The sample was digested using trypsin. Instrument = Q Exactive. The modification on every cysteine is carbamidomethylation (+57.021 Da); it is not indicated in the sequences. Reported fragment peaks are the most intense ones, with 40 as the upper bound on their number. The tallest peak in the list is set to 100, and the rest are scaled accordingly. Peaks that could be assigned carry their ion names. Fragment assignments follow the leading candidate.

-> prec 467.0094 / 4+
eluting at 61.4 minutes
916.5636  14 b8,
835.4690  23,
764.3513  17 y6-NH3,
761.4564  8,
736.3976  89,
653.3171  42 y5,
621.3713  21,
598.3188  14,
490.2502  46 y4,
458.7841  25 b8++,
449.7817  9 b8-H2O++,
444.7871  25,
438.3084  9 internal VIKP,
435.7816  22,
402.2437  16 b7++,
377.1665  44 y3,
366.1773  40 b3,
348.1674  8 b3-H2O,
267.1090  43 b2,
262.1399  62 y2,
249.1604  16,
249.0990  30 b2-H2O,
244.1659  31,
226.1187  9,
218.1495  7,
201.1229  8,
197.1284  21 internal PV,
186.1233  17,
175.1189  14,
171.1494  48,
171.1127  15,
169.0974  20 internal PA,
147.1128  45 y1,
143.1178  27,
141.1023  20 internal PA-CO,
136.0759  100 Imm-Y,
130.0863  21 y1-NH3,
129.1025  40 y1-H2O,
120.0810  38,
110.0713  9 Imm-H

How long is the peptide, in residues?
Number of residues: 16.

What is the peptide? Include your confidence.
EHVIKPVIPAQYLDDK
Match confidence: firm, 99%
Not ruled out: none close

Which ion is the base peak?
m/z 136.0759 is due to Imm-Y, that is, the immonium ion of tyrosine.

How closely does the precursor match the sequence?
Calculated m/z: 467.0096; error: -0.5 ppm.

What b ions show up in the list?
b2, b3, b7 and b8.

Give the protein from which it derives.
S-adenosylmethionine synthase (LOC101245012, A0A3Q7IMD9), residues 212 to 227.